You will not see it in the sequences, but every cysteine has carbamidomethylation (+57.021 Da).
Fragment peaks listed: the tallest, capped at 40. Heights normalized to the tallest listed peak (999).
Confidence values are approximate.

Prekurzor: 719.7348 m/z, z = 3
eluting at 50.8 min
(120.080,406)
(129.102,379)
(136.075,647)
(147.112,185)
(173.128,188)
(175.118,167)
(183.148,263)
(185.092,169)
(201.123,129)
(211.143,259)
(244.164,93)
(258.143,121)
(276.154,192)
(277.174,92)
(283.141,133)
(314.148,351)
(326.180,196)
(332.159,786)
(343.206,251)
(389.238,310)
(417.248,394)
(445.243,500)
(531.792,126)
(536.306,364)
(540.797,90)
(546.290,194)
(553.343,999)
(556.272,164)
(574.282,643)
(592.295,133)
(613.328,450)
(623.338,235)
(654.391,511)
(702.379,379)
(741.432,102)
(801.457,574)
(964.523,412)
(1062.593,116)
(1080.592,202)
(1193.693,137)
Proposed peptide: LPPKVESLESLYFTPIPAR
Certainty: good
Other candidates: none
Theoretical neutral mass: 2156.1881 Da
Intensity explained: 46%
Protein: Nuclear mitotic apparatus protein 1 (NUMA1, Q14980)
Protein positions: 1763-1781
Taxon: Homo sapiens
Identified fragments: y1 at 175.118, y3 at 343.206, y5 at 553.343, y5(2+) at 277.174, y6 at 654.391, y7 at 801.457, y8 at 964.523, b2 at 211.143, b10 at 1080.592, b10(2+) at 540.797, y3-NH3 at 326.180, b10-H2O(2+) at 531.792, a2 at 183.148, internal SL-CO at 173.128, internal SL at 201.123, F immonium at 120.080, Y immonium at 136.075

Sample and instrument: organism=Homo sapiens. Sample conditions: strain: A549; material: cell lysate immunoprecipitate; genotype: FGFR3 overexpression; extract: anti-FLAG immunoprecipitation. The proteins were cleaved with trypsin. Instrument: Orbitrap Exploris 480, HCD.